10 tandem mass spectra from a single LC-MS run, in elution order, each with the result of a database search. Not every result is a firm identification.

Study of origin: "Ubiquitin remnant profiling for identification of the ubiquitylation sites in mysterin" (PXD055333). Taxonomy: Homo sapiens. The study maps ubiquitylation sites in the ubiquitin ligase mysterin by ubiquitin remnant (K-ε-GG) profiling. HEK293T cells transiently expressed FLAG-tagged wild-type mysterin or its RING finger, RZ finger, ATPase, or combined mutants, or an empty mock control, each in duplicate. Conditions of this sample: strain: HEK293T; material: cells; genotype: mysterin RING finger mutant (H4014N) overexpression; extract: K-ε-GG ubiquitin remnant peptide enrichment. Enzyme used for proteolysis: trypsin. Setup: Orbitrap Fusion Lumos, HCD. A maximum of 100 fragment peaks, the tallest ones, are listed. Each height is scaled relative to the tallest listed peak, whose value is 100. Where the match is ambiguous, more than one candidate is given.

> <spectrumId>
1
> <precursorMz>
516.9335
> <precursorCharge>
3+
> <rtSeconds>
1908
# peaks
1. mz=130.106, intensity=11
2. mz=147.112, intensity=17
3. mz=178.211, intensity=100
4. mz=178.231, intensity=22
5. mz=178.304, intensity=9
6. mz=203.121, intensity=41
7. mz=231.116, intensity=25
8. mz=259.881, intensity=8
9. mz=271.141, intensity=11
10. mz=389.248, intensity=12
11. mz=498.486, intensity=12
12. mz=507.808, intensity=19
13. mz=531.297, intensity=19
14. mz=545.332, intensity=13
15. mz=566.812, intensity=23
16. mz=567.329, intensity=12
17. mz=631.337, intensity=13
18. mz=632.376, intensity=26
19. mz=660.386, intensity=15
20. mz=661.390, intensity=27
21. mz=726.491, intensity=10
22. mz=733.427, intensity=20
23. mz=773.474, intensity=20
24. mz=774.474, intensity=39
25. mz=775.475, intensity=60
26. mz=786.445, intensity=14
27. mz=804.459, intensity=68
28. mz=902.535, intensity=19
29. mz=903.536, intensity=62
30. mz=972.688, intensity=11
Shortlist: {"EGTEASASKGLEK(gg)K": "leaning", "EGTEASASKGLEKK(gg)": "doubtful"}
Protein match: Signal peptide peptidase (HM13, Q8TCT9)
Ions assigned (first sequence): 566.812 y10++; 531.297 y9++; 147.112 y1; 631.337 y11++; 389.248 y2

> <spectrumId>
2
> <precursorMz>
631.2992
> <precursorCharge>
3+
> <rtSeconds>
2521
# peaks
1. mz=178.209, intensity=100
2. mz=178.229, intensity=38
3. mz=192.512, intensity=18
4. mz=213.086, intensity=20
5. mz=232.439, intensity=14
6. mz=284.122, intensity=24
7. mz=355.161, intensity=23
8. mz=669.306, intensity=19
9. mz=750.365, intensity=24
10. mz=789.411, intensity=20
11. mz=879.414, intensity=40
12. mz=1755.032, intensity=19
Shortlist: {"DPAAVTESK(gg)EGTEASASK": "fairly confident"}
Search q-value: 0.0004 | Protein match: Signal peptide peptidase (HM13, Q8TCT9)
Ions assigned: 879.414 y9; 750.365 y8; 284.122 b3; 355.161 b4; 213.086 b2; 669.306 y12++

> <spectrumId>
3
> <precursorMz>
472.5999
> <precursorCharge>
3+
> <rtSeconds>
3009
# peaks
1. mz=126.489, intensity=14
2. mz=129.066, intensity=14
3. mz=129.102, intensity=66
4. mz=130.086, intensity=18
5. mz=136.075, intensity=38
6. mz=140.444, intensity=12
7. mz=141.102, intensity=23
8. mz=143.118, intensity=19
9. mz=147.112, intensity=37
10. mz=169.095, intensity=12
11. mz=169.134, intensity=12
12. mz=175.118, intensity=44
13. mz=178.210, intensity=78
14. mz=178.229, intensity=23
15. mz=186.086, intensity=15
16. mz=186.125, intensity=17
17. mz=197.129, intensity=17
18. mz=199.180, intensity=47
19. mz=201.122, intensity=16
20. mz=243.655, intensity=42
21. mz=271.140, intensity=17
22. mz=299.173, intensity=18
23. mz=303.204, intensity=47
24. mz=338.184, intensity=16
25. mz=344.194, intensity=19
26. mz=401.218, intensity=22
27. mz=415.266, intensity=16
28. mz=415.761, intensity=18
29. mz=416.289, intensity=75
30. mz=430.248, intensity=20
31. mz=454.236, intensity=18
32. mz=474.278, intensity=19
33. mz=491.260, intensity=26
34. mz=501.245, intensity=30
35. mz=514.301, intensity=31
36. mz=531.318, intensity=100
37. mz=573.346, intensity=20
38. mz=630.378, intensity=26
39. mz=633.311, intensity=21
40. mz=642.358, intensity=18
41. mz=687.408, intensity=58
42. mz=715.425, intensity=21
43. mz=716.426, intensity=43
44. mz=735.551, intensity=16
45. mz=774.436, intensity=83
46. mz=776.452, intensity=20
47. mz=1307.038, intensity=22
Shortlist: {"TK(gg)GLQSGVDIGVK": "confident"}
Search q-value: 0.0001 | Protein match: Calponin-2 (CNN2, Q99439)
Ions assigned: 531.318 y5; 774.436 y8; 416.289 y4; 129.102 y1-H2O; 687.408 y7; 303.204 y3; 147.112 y1; 514.301 b4; 630.378 y6; 401.218 b3; 344.194 b2; 642.358 b5; 130.086 y1-NH3; 299.173 internal-GLQ

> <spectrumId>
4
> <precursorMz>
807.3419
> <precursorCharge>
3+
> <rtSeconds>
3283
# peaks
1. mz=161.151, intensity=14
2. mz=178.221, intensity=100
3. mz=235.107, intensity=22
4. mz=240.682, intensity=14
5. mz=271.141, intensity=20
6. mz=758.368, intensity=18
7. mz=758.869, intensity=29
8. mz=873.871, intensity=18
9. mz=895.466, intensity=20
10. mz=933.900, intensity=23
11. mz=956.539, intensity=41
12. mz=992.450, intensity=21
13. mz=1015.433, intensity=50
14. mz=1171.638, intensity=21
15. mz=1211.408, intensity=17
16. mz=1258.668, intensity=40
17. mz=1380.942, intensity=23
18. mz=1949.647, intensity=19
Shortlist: {"DFQYNEEEMK(gg)ADKEEMNR": "tentative"}
Ions assigned: 1015.433 y15++; 933.900 y14++; 235.107 a2; 992.450 y8

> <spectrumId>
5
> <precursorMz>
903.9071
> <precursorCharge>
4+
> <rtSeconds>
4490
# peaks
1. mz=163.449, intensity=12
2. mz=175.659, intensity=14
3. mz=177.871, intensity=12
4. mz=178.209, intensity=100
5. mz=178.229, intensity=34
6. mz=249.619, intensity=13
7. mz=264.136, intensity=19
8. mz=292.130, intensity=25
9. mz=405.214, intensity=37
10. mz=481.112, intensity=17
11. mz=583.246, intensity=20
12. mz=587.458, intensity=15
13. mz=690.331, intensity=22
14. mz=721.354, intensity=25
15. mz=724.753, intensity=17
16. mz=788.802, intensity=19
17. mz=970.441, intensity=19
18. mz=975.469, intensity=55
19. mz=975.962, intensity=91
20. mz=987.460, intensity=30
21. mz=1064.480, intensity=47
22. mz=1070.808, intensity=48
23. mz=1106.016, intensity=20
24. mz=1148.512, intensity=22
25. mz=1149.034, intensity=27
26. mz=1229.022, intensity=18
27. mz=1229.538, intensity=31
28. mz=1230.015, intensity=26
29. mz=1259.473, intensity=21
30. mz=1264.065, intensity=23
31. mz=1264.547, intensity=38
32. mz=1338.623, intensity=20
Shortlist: {"QYLPGNEQGVAC(cam)SGSDPSWK(gg)C(cam)IC(cam)TLSGFHSR": "fairly confident"}
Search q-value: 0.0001 | Protein match: Probable cytosolic iron-sulfur protein assembly protein CIAO1 (CIAO1, O76071)
Ions assigned: 975.469 y15++; 1064.480 y9; 405.214 b3; 987.460 b9; 292.130 b2; 1264.065 y21++; 690.331 y6; 1148.512 y19++; 583.246 internal-PGNEQG; 970.441 b9-NH3; 264.136 a2

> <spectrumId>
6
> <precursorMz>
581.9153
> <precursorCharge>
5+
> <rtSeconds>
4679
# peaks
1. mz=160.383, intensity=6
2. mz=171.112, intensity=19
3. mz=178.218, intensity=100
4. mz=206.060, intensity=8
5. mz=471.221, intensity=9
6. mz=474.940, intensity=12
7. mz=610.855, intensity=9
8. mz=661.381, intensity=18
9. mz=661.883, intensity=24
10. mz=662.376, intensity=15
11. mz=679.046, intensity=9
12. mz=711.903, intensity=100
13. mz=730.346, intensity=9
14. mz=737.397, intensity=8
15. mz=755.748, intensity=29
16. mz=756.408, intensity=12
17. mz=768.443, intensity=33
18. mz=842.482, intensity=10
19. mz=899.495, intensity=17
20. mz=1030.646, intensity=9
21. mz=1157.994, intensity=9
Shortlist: {"AVLGANDPEK(gg)NFLTTAIRPHGIFGPR": "tentative"}
Ions assigned: 711.903 y13++; 768.443 y14++; 755.748 y19+++; 661.883 y12++ 13C; 171.112 b2; 661.381 y12++; 474.940 y13+++; 610.855 y11++

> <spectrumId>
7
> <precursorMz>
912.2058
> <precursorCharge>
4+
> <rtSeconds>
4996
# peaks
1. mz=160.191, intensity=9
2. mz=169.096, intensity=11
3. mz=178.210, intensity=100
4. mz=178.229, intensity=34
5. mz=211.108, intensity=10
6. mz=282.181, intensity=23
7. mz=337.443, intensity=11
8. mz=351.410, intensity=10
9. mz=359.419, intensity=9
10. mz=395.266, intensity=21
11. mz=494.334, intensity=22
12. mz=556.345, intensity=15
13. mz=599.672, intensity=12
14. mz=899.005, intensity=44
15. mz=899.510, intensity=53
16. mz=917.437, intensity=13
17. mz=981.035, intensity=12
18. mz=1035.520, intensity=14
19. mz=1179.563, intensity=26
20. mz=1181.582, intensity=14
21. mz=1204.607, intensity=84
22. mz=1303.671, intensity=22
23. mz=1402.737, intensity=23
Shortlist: {"ISK(gg)INSNYEFC(cam)DTYPAIIVVPTSVKDDDLSK": "tentative"}
Ions assigned: 1204.607 y11; 899.510 y17++ 13C; 899.005 y17++; 282.181 internal-PAI; 1402.737 y13; 1303.671 y12; 494.334 internal-PAIIV; 395.266 internal-PAII; 556.345 b4; 599.672 y17+++

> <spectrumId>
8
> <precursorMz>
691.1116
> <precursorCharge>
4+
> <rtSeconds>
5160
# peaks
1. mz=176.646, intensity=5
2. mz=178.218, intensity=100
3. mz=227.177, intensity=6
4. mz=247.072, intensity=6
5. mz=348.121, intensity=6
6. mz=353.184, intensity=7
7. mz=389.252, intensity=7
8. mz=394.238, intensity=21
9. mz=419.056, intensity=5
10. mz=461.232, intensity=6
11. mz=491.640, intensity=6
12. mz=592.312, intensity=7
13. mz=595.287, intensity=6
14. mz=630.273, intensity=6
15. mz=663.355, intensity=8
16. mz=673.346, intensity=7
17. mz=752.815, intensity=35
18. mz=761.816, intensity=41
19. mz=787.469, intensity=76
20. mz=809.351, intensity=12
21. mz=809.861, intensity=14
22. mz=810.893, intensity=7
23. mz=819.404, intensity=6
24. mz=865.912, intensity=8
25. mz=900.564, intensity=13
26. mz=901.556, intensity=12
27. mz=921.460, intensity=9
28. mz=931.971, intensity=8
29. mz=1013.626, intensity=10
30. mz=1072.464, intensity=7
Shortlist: {"QFVEAHADNYTMDLLILPTSLK(gg)K": "tentative", "QFVEAHADNYTMDLLILPTSLKK(gg)": "doubtful"}
Ions assigned (first sequence): 787.469 y6; 761.816 b13++; 752.815 b13-H2O++; 394.238 y6++; 900.564 y7; 809.351 b14-H2O++; 1013.626 y8; 389.252 y2; 630.273 b11-NH3++; 348.121 internal-TMD; 227.177 internal-LL

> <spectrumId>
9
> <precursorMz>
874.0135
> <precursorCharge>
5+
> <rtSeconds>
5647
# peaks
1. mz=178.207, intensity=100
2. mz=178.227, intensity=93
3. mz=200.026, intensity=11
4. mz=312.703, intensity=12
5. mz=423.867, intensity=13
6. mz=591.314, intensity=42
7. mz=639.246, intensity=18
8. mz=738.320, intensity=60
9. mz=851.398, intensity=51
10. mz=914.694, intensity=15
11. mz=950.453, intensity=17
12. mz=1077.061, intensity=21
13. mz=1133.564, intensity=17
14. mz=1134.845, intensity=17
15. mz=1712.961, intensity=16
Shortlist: {"NHSEGGGVIVNNTESILMSYDHVELTFNDM(ox)K(gg)NVPEAFK": "doubtful", "NHSEGGGVIVNNTESILM(ox)SYDHVELTFNDMK(gg)NVPEAFK": "doubtful"}
Ions assigned (first sequence): 738.320 b8; 851.398 b9; 591.314 y5; 639.246 b7; 950.453 b10

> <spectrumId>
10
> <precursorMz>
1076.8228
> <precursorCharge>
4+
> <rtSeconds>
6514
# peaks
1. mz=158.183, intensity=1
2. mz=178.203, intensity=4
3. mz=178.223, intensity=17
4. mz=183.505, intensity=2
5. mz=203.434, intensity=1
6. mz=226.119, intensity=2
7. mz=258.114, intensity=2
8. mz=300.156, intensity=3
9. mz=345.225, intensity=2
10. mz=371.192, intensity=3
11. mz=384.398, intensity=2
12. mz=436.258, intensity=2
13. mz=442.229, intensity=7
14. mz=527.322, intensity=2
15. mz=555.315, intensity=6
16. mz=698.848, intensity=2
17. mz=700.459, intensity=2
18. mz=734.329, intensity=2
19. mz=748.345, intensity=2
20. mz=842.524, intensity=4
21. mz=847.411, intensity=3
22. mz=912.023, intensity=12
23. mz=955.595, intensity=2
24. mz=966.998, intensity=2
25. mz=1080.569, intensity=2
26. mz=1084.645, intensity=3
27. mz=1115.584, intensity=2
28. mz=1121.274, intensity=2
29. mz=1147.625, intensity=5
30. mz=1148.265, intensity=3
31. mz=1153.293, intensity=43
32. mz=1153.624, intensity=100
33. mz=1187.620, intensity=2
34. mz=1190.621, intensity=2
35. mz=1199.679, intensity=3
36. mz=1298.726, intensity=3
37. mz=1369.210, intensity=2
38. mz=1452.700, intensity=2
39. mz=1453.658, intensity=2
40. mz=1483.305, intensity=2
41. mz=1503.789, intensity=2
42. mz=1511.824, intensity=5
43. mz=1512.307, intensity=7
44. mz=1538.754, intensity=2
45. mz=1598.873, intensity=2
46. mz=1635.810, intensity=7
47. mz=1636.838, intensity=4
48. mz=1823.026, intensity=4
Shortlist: {"AEVAAIYEPPQIGTQNSLELLEDPKAEVVDEIAAK(gg)LGLR": "fairly confident"}
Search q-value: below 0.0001 | Protein match: Nuclear protein localization protein 4 homolog (NPLOC4, Q8TAT6)
Ions assigned: 1153.624 y31+++ 13C; 1153.293 y31+++; 912.023 y16++; 442.229 b5; 555.315 b6; 1511.824 y27++; 842.524 y7; 1823.026 y16; 847.411 b8; 371.192 b4; 300.156 b3; 1298.726 y11; 1199.679 y10; 1084.645 y9; 955.595 y8; 527.322 a6; 1503.789 b28++; 1483.305 y26++; 345.225 y3; 700.459 y5; 436.258 internal-PPQI